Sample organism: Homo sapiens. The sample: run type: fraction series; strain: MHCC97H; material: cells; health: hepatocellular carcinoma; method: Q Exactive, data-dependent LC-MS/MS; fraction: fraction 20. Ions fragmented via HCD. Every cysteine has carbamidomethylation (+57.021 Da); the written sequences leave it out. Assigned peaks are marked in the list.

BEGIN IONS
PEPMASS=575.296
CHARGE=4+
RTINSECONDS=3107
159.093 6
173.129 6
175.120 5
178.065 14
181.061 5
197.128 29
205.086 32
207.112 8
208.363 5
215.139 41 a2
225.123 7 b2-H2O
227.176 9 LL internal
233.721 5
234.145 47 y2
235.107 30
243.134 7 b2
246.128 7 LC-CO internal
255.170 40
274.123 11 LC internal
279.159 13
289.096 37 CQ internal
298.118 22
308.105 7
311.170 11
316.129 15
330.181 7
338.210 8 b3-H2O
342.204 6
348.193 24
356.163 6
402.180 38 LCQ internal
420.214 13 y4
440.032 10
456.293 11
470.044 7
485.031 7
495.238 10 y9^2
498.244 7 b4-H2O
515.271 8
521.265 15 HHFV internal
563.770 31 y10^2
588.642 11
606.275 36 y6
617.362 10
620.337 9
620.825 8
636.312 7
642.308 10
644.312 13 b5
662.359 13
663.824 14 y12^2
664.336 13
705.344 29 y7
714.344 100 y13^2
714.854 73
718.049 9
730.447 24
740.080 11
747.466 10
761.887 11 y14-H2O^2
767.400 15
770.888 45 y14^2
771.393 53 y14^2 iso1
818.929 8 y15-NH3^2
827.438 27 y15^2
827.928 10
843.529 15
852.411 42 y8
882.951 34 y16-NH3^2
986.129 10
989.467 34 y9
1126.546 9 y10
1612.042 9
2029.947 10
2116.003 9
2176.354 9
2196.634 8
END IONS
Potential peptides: {"ELLCQLLTSLHHFVGEGESK selected as M+1": "90%"}
Modified residues: only the fixed ones
Molecular formula: C101H161N27O32S
Share of listed intensity explained: 54%
Backbone bonds with an ion: 12 of 19
Taxon: Homo sapiens
Neutral mass: 2297.155 Da (M+1 peak)
Stretches of unproven order: E1-L2, L3-Q5, S9-L10, G15-E16, G17-E18, S19-K20